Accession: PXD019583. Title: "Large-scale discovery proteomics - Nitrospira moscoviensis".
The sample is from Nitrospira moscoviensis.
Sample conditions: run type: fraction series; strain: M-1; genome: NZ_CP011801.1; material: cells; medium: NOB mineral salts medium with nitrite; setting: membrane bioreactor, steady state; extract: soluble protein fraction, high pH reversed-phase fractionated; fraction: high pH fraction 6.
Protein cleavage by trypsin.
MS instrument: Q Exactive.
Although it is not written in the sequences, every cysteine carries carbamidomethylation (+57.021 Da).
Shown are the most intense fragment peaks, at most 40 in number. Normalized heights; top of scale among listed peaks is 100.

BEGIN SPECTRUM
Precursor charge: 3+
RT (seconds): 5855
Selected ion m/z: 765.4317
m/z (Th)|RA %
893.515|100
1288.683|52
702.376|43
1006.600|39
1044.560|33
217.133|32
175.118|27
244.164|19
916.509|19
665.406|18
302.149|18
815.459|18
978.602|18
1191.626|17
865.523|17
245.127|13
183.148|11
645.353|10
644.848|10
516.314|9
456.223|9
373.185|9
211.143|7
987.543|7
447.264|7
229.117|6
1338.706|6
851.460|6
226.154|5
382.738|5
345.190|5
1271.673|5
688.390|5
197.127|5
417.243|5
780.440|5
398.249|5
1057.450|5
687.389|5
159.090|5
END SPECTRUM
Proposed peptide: IRQPGLVEIPFGATLGEVLER (very strong)
Theoretical neutral mass: 2293.2794 Da; Explained intensity: 87%; Bonds covered: 15 of 20; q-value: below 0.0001; Protein: Formate dehydrogenase, beta subunit (fdsB, A0A0K2GGX0); Taxon: Nitrospira moscoviensis; Precursor neutral mass: 2293.273 Da
Fragment ions: y1+ 175.12; internal IP-CO 183.15; internal IP 211.14; internal PF-CO 217.13; internal VE 229.12; internal PF 245.13; internal PFG 302.15; internal PFGA 373.19; b7++ 382.74; b3+ 398.25; y3+ 417.24; b8++ 447.26; y4+ 516.31; y12++ 644.85; y5+ 645.35; b6+ 665.41; y6+ 702.38; y7+ 815.46; a8+ 865.52; b8+ 893.52; y8+ 916.51; a9+ 978.60; y9+ 987.54; b9+ 1006.60; y10+ 1044.56; y11+ 1191.63; y12+ 1288.68